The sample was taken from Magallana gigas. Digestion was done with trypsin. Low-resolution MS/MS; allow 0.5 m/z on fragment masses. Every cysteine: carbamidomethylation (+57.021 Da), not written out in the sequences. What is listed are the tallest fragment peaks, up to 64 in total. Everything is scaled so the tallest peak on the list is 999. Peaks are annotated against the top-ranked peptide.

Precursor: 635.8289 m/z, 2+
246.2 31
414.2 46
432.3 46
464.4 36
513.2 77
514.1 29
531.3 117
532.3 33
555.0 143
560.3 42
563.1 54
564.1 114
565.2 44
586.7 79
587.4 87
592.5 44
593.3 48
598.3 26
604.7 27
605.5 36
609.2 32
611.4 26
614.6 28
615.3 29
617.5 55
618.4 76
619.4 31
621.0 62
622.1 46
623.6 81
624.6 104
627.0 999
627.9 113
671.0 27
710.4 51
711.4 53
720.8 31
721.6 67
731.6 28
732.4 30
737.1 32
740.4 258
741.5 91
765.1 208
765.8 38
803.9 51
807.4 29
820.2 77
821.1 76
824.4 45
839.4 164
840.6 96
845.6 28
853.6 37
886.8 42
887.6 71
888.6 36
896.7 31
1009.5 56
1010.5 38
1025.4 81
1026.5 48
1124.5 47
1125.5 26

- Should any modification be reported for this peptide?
  None.

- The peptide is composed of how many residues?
  It has 11 residues.

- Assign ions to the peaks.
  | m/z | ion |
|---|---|
| 627.0 | parent-H2O^2 |
| 740.4 | y6 |
| 839.4 | y7 |
| 555.0 | y9-H2O^2 |
| 531.3 | b5 |
| 564.1 | y9^2 |
| 840.6 | y7 13C |
| 741.5 | y6 13C |
| 1025.4 | b9 or y8 |
| 593.3 | y5 |
| 1124.5 | b10 |
| 414.2 | b4-H2O |
| 432.3 | b4 |
| 464.4 | y4 |
| 532.3 | b5 13C |
| 807.4 | b7 |
| 1125.5 | b10 13C |

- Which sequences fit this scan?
  SGTWVFEFAVK - 99%

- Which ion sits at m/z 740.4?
  The annotation at m/z 740.4 is y6, which stands for the last 6 residues (FEFAVK), charge 1+.